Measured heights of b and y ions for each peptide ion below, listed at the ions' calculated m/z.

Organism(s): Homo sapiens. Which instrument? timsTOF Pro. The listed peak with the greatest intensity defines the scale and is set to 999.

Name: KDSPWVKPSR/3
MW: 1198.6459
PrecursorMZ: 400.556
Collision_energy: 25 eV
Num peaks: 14
244.129 727 b2
244.153 479 y4(2+)
262.151 449 y2
359.204 567 y3
428.214 426 b4
435.253 325 y7(2+)
478.769 597 y8(2+)
487.299 402 y4
536.283 721 y9(2+)
586.367 473 y5
614.293 999 b5
713.362 183 b6
772.446 242 y6
869.499 254 y7

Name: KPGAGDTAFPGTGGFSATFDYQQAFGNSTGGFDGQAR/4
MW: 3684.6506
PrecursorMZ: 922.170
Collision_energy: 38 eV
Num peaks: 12
411.235 842 b5
546.263 362 y5
750.353 264 y7
756.845 989 y15(2+)
807.374 431 y8
845.415 558 b9
908.422 999 y9
995.454 705 y10
999.489 783 b11
1033.454 637 y19(2+)
1100.537 441 b12
1166.518 225 y12

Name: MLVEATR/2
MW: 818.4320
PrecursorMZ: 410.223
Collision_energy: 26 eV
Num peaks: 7
245.132 71 b2
276.167 81 y2
344.200 81 b3
347.204 130 y3
476.246 658 y4
575.315 999 y5
688.399 322 y6